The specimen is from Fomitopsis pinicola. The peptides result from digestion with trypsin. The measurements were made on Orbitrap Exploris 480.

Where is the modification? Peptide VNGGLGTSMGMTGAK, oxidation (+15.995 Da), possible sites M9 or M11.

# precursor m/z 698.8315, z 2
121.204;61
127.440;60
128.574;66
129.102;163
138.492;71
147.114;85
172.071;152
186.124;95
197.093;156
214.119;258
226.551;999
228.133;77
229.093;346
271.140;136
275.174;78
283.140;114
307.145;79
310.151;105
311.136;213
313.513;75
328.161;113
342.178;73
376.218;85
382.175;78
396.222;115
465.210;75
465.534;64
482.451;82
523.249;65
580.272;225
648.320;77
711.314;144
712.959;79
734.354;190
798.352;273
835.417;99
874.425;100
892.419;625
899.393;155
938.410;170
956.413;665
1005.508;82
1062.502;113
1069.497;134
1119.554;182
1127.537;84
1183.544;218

With the modification at M11, the peptide reads VNGGLGTSMGM(+15.99)TGAK. y5 at 523.249, y6 at 580.272 and b10 at 874.425: consistent with M11, not with M9.

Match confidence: confident
Explained peaks:
129.102  y1-H2O
147.114  y1
172.071  int(NG)
186.124  a2
197.093  b2-NH3
214.119  b2
228.133  int(GGL)
229.093  int(NGG)
271.140  b3
275.174  y3
310.151  b4-H2O
311.136  b4-NH3
328.161  b4
342.178  int(NGGL)
376.218  y4
523.249  y5
580.272  y6
711.314  y7
734.354  y8-CH4SO
798.352  y8
874.425  b10
892.419  y10-CH4SO
899.393  y9
938.410  y10-H2O
956.413  y10
1005.508  y11-CH4SO
1069.497  y11
1183.544  y13